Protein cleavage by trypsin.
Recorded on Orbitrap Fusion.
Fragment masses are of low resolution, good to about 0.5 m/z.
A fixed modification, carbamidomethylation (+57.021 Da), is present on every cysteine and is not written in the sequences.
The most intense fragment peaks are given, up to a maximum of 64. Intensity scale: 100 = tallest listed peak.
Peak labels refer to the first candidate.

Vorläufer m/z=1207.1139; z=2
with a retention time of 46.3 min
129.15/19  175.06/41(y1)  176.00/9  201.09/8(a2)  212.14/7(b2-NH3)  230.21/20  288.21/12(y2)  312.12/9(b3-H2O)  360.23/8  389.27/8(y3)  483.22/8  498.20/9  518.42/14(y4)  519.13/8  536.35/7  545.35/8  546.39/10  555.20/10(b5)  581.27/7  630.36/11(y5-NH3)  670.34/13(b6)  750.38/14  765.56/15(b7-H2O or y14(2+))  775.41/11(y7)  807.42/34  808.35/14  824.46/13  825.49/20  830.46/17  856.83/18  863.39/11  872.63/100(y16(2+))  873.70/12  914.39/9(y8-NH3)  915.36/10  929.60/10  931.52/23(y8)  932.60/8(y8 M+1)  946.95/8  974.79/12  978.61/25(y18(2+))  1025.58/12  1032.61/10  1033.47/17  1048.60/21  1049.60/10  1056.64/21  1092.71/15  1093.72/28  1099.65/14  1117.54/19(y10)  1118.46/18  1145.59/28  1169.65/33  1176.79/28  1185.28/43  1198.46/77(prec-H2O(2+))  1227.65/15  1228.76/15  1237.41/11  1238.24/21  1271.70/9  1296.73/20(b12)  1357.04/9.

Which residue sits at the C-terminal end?
Arginine, i.e. R.

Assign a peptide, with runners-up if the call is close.
VETKPDLTPVTDADRGAEETLR (0.99)